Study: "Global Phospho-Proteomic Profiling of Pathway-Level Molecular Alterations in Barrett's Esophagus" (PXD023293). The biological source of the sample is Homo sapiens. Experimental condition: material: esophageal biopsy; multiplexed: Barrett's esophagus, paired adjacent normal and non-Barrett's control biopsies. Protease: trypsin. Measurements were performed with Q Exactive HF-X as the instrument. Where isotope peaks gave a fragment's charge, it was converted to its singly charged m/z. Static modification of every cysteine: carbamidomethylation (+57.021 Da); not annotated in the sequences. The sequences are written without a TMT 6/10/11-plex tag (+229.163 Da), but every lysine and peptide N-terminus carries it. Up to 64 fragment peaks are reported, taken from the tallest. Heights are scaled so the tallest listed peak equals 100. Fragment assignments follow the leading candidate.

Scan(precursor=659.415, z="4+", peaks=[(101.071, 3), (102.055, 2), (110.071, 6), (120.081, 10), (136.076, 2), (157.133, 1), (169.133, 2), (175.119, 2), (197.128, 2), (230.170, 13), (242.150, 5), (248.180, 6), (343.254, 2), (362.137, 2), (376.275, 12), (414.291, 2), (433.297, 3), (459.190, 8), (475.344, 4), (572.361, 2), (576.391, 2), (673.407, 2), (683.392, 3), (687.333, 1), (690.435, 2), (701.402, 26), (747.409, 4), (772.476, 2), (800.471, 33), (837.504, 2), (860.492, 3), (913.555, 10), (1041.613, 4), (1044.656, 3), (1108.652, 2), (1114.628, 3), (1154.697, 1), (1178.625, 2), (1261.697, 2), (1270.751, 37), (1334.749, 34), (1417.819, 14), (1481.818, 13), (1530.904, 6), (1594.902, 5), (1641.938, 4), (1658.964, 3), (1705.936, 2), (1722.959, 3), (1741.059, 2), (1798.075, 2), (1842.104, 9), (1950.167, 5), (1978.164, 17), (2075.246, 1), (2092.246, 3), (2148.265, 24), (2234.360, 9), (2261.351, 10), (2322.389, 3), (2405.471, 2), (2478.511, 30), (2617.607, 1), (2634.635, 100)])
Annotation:
imm Q	101.071
imm E	102.055
imm Y	136.076
whole tag	230.170
y1	376.275
b11	2075.246
precursor	2634.635
Hits:
1. YQQLIKENLKEIAK, low, 60%
Precursor neutral mass: 2633.631 Da